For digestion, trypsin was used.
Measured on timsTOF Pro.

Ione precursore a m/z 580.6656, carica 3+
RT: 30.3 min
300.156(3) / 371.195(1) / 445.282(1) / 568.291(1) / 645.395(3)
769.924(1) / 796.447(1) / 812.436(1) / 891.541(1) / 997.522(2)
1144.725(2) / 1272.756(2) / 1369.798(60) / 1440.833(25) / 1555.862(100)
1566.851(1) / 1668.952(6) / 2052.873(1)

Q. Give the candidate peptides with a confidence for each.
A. ALDAPQRPFVSILGGAK, 0.99

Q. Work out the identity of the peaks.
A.
  300.16 b3
  371.20 b4
  445.28 y5
  645.40 y7
  769.92 y15-NH3 2+
  891.54 y9
  1272.76 y12
  1369.80 y13
  1440.83 y14
  1555.86 y15
  1668.95 y16